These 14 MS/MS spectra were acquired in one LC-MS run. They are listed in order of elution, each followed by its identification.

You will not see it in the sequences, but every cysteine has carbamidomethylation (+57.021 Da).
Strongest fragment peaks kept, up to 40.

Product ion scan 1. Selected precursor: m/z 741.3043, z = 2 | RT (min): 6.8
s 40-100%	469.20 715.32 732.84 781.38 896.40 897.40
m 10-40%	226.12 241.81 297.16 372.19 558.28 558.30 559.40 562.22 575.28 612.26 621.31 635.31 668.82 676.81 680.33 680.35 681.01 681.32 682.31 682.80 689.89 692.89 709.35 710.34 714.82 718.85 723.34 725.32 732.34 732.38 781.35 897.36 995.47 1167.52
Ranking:
- ENAGDVDTQEM[Oxidation]EK (99%)
Calculated mass: 1480.5988 Da; Precursor mass error: -3.2 ppm; Residues whose order the peaks leave open: N2-A3, Q9-K13
Peak assignments: 226.12 b2-H2O, 297.16 b3-H2O, 372.19 b4, 469.20 b5-H2O, 558.28 a6, 575.28 y10-H2O++, 676.81 y12++, 680.33 y5, 732.38 p-H2O++, 781.38 y6, 896.40 y7, 897.36 y7 iso1, 995.47 y8, 1167.52 y10

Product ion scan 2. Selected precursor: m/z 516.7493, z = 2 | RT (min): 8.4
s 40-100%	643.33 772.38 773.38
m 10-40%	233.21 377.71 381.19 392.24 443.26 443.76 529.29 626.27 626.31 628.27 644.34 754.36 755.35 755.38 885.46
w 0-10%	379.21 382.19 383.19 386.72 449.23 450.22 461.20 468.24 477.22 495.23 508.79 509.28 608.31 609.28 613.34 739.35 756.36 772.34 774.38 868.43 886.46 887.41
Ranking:
- FLENHNMK (99%)
Calculated mass: 1031.4859 Da; Precursor mass error: -1.7 ppm; Source protein: Vacuolar membrane protein PEP3 (PEP3, P27801); Location: 781-788; Species: Saccharomyces cerevisiae; Residues whose order the peaks leave open: none
Peak assignments: 233.21 a2, 386.72 y6++, 392.24 y3, 443.26 y7++, 529.29 y4, 613.34 a5, 626.31 y5-NH3, 643.33 y5, 644.34 y5 iso1, 754.36 y6-H2O, 755.38 b6, 756.36 b6 iso1, 772.38 y6, 773.38 y6 iso1, 868.43 b7-H2O or y7-NH3, 885.46 y7, 886.46 b7

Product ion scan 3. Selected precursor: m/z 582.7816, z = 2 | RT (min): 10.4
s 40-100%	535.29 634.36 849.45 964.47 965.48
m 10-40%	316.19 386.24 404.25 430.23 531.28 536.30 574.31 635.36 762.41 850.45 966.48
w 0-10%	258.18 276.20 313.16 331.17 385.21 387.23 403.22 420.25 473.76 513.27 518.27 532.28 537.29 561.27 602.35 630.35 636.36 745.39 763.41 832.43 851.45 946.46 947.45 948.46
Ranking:
- SIDSQVMQEK (99%)
Calculated mass: 1163.5492 Da; Precursor mass error: -0.5 ppm; Source protein: Serine/threonine-protein kinase ENV7 (ENV7, Q12003); Location: 100-109; Species: Saccharomyces cerevisiae; Residues whose order the peaks leave open: S1-I2, E9-K10
Peak assignments: 258.18 y2-H2O, 276.20 y2, 316.19 b3, 385.21 b4-H2O, 386.24 y3-H2O, 403.22 b4, 404.25 y3, 473.76 y8-H2O++, 513.27 b5-H2O, 518.27 y4-NH3, 531.28 b5, 532.28 b5 iso1, 535.29 y4, 536.30 y4 iso1, 602.35 a6, 630.35 b6, 634.36 y5, 635.36 y5 iso1, 745.39 y6-NH3, 762.41 y6, 763.41 y6 iso1, 832.43 y7-NH3, 849.45 y7, 850.45 y7 iso1, 946.46 y8-H2O, 947.45 y8-NH3, 948.46 y8-NH3 iso1, 964.47 y8, 965.48 y8 iso1

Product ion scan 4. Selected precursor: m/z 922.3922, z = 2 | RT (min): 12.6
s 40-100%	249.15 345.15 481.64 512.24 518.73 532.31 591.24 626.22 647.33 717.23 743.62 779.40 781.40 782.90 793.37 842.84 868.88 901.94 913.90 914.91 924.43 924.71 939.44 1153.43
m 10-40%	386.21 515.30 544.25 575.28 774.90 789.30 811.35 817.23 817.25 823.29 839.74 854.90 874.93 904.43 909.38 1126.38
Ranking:
- HNYEFVDEYDQQEK (90%)
Calculated mass: 1842.7697 Da; Precursor mass error: +0.1 ppm; Source protein: U3 small nucleolar RNA-associated protein 12 (DIP2, Q12220); Location: 916-929; Species: Saccharomyces cerevisiae; Residues whose order the peaks leave open: H1-E4, V6-D7, E8-Y9, Q11-K14
Peak assignments: 532.31 y4, 544.25 b4, 647.33 y5, 939.44 y7, 1153.43 y9

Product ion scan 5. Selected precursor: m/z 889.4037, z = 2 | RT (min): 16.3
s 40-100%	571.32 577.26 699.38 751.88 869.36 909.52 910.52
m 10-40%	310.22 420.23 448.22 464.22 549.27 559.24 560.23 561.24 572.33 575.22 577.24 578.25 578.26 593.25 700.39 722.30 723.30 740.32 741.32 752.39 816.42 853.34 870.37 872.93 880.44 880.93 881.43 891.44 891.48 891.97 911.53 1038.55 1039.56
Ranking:
- FENGEYEPIQGGFYK (99%)
Calculated mass: 1776.7995 Da; Precursor mass error: -3.7 ppm; Source protein: Chromatin structure-remodeling complex protein RSC58 (RSC58, Q07979); Location: 80-94; Species: Saccharomyces cerevisiae; Residues whose order the peaks leave open: F1-G4, P8-I9, G11-F13, Y14-K15
Peak assignments: 310.22 y2, 420.23 a4, 448.22 b4, 549.27 a5, 559.24 b5-H2O, 560.23 b5-NH3, 571.32 y5, 572.33 y5 iso1, 577.26 b5, 578.25 b5 iso1, 699.38 y6, 700.39 y6 iso1, 722.30 b6-H2O, 723.30 b6-NH3, 740.32 b6, 869.36 b7, 870.37 b7 iso1, 880.44 p-H2O++, 909.52 y8, 1038.55 y9

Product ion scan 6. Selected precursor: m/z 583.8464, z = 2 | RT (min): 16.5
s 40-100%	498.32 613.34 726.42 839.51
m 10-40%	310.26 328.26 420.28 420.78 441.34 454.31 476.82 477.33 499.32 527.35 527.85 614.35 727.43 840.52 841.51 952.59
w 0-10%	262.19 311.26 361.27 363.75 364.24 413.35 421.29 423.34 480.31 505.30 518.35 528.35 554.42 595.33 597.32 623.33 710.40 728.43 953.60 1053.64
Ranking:
- LTLLIDHVSR (99%)
Calculated mass: 1165.6819 Da; Precursor mass error: -3.1 ppm; Source protein: Sphingoid long chain base kinase 4 (LCB4, Q12246); Location: 187-196; Species: Saccharomyces cerevisiae; Residues whose order the peaks leave open: S9-R10
Peak assignments: 262.19 y2, 310.26 b3-H2O, 328.26 b3, 361.27 y3, 363.75 y6++, 413.35 a4, 420.28 y7++, 423.34 b4-H2O, 441.34 b4, 476.82 y8++, 480.31 y4-H2O, 498.32 y4, 499.32 y4 iso1, 518.35 y9-H2O++, 527.35 y9++, 554.42 b5, 595.33 y5-H2O, 613.34 y5, 614.35 y5 iso1, 726.42 y6, 727.43 y6 iso1, 839.51 y7, 840.52 y7 iso1, 952.59 y8, 1053.64 y9

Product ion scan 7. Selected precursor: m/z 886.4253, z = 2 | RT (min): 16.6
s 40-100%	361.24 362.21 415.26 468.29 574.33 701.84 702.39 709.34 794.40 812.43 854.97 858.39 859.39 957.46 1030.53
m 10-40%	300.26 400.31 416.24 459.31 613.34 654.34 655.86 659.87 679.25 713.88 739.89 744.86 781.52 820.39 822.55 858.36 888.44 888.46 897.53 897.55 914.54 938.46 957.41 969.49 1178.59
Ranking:
- ALLEM[Oxidation]AGLVGQHQGGGSM (90%)
Calculated mass: 1770.8393 Da; Precursor mass error: -1.8 ppm; Source protein: Restriction of telomere capping protein 5 (RTC5, Q12108); Location: 550-567; Species: Saccharomyces cerevisiae; Residues whose order the peaks leave open: A1-L2, L3-M5, A6-G7, G10-M18
Peak assignments: 574.33 b5, 702.39 b7, 794.40 y16++, 858.39 y9, 859.39 y9 iso1, 897.55 b9-NH3, 914.54 b9, 957.46 y10

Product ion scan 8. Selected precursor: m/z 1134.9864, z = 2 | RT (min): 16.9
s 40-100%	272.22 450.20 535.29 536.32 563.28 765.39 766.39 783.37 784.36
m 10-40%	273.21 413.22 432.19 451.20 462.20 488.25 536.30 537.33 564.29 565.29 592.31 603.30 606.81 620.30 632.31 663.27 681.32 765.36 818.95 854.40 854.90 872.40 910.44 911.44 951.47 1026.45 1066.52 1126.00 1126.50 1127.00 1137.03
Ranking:
- GGDGYIGYSGNYNWGGDTYPR (90%)
Calculated mass: 2267.9508 Da; Precursor mass error: +3.3 ppm; Source protein: Ribonuclease T2-like (RNY1, Q02933); Location: 386-406; Species: Saccharomyces cerevisiae; Residues whose order the peaks leave open: G1-Y5, S9-N13, G15-D17, T18-Y19, P20-R21
Peak assignments: 272.22 y2, 432.19 b5-H2O, 450.20 b5, 451.20 b5 iso1, 535.29 a6, 536.32 y4, 537.33 y4 iso1, 563.28 b6, 564.29 b6 iso1, 592.31 a7, 603.30 b7-NH3, 620.30 b7, 765.39 y7, 783.37 b8, 910.44 y16++, 951.47 y8, 1126.00 p-H2O++

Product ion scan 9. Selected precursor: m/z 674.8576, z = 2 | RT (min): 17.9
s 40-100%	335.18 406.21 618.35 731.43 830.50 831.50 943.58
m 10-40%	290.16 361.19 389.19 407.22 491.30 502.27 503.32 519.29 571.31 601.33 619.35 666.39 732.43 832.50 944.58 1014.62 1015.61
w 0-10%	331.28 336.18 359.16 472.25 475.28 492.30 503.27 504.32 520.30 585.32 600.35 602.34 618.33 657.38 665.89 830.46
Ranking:
- GNYAIVIDGDALK (98%)
Calculated mass: 1347.7034 Da; Precursor mass error: -2.1 ppm; Source protein: Phospholipid-transporting ATPase DNF1 (DNF1, P32660); Location: 1066-1078; Species: Saccharomyces cerevisiae; Residues whose order the peaks leave open: G1-Y3, G9-D10, A11-K13
Peak assignments: 331.28 y3, 335.18 b3, 389.19 b4-NH3, 406.21 b4, 407.22 b4 iso1, 472.25 y9++, 491.30 a5, 502.27 b5-NH3, 503.32 y5, 504.32 y5 iso1, 519.29 b5, 520.30 b5 iso1, 601.33 b6-NH3 or y6-NH3, 618.35 y6, 619.35 y6 iso1, 665.89 p-H2O++, 731.43 y7, 732.43 y7 iso1, 830.50 y8, 831.50 y8 iso1, 943.58 y9, 944.58 y9 iso1, 1014.62 y10, 1015.61 y10 iso1

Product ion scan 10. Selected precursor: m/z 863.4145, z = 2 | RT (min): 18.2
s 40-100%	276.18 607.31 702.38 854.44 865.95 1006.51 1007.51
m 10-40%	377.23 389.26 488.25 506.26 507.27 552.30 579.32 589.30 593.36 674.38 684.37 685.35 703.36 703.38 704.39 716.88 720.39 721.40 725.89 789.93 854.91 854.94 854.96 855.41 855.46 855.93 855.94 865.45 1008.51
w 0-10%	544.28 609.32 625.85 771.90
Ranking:
- FQTETIPLEDEEFK (99%)
Calculated mass: 1724.8145 Da; Precursor mass error: -0.0 ppm; Source protein: Factor arrest protein 7 (FAR7, P43592); Location: 179-192; Species: Saccharomyces cerevisiae; Residues whose order the peaks leave open: P7-D10, E11-K14
Peak assignments: 276.18 b2, 377.23 b3, 488.25 b4-H2O, 506.26 b4, 552.30 y4, 579.32 a5, 589.30 b5-H2O, 607.31 b5, 702.38 b6-H2O, 720.39 b6, 725.89 y12++, 789.93 y13++, 854.44 p-H2O++, 1006.51 y8, 1007.51 y8 iso1

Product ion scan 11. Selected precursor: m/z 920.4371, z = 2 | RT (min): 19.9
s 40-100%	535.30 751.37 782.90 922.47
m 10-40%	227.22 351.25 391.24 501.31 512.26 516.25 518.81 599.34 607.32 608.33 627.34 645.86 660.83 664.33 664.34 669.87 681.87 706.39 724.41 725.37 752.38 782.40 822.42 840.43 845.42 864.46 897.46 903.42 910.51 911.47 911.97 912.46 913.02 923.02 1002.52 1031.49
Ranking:
- YLNSFVDHLSEWSSR (99%)
Calculated mass: 1838.8588 Da; Precursor mass error: +0.5 ppm; Source protein: Probable intramembrane protease YKL100C (YKL100C, P34248); Location: 4-18; Species: Saccharomyces cerevisiae; Residues whose order the peaks leave open: Y1-L2, F5-V6, W12-R15
Peak assignments: 391.24 b3, 501.31 y8++, 535.30 y4, 607.32 b5-H2O, 664.33 y5, 681.87 y11++, 706.39 b6-H2O, 724.41 b6, 751.37 y6, 752.38 y6 iso1, 782.40 y13++, 822.42 b7-NH3, 864.46 y7

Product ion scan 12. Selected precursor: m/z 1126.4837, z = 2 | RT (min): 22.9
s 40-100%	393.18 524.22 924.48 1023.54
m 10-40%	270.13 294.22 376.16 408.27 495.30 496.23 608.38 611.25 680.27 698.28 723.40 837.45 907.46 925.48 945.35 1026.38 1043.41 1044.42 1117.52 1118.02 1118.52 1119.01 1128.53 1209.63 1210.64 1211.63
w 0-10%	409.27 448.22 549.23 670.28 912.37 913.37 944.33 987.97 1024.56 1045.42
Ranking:
- YNDMSSMDVWVSNDLSNFK (99%)
Calculated mass: 2250.9562 Da; Precursor mass error: -1.5 ppm; Source protein: Vacuolar protein sorting/targeting protein VPS10 (PEP1, P32319); Location: 289-307; Species: Saccharomyces cerevisiae; Residues whose order the peaks leave open: Y1-N2, M7-D8, F18-K19
Peak assignments: 294.22 y2, 376.16 b3-NH3, 393.18 b3, 408.27 y3, 495.30 y4, 524.22 b4, 608.38 y5, 611.25 b5, 670.28 a6, 680.27 b6-H2O, 698.28 b6, 723.40 y6, 837.45 y7, 907.46 y8-NH3, 924.48 y8, 925.48 y8 iso1, 944.33 b8, 987.97 y17++, 1023.54 y9, 1024.56 y9 iso1, 1026.38 b9-NH3, 1043.41 b9, 1044.42 b9 iso1, 1117.52 p-H2O++, 1209.63 y10

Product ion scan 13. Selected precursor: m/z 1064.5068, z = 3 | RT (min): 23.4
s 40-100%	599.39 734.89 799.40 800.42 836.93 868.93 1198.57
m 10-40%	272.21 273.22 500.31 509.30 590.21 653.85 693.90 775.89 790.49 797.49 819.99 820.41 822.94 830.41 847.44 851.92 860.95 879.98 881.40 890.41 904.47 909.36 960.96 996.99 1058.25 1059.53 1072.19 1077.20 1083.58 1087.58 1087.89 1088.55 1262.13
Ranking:
- QHYSATPTAFVTMDSVANAQMAAQAVLDPR (90%)
Calculated mass: 3190.5176 Da; Precursor mass error: -5.9 ppm; Source protein: Calcium permeable stress-gated cation channel 1 (CSC1, Q06538); Location: 376-405; Species: Saccharomyces cerevisiae; Residues whose order the peaks leave open: Q1-D14, S15-V16, N18-A19, Q20-A25, L27-D28, P29-R30
Peak assignments: 272.21 y2, 500.31 y4, 599.39 y5, 775.89 b14++, 868.93 b16++, 904.47 b17++, 996.99 b19++, 1087.58 b10-NH3

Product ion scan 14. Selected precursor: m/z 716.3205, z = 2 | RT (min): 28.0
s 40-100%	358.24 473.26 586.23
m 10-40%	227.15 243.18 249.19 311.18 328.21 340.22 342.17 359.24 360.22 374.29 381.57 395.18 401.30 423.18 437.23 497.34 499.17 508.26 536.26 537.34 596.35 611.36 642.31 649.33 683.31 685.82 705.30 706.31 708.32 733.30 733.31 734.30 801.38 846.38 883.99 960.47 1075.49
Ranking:
- YFCDFLLDPEI (90%)
Calculated mass: 1430.6428 Da; Precursor mass error: -11.4 ppm; Source protein: Inactive metallocarboxypeptidase ECM14 (ECM14, P38836); Location: 420-430; Species: Saccharomyces cerevisiae; Residues whose order the peaks leave open: Y1-F2, C3-D4, P9-I11
Peak assignments: 243.18 y2-H2O, 311.18 b2, 340.22 y3-H2O, 358.24 y3, 359.24 y3 iso1, 473.26 y4, 586.23 b4, 705.30 a5, 733.30 b5, 846.38 b6

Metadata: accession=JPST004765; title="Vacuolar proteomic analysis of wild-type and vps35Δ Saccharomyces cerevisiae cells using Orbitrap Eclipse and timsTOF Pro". Sample source (organism): Saccharomyces cerevisiae. Conditions of this sample: strain: BY4741; material: isolated vacuoles; genotype: vps35 deletion; time: stationary phase. Protease for the digest: trypsin. Fragment masses are of low resolution, good to about 0.5 m/z.